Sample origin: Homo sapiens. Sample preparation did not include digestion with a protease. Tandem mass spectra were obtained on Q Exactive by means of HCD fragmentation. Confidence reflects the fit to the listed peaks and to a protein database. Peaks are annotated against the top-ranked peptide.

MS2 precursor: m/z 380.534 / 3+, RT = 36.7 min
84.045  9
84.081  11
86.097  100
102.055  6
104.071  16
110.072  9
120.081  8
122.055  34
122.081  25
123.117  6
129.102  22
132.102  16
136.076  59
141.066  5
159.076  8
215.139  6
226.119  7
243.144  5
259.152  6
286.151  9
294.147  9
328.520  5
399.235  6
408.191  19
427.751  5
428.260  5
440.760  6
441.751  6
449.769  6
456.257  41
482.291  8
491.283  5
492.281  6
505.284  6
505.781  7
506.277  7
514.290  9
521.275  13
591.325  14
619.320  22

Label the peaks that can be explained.
y2 at 294.147, y3 at 408.191, y4 at 521.275, b2 at 286.151, b3 at 399.235, b4 at 456.257, b5 at 619.320, a4 at 428.260, a5 at 591.325, internal NK at 243.144, immonium E-H2O at 84.045, immonium K-NH3 at 84.081, immonium L/I at 86.097, immonium E at 102.055, immonium Y at 136.076

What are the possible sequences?
RELGYLNKM[Oxidation] (confidence 99%)

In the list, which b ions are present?
b2, b3, b4 and b5.

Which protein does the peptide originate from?
TRAF-interacting protein with FHA domain-containing protein A (TIFA, Q96CG3), residues 101 to 109.

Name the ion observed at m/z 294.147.
The peak at m/z 294.147 is the ion y2, which here means the last 2 residues (KM), charge 1+.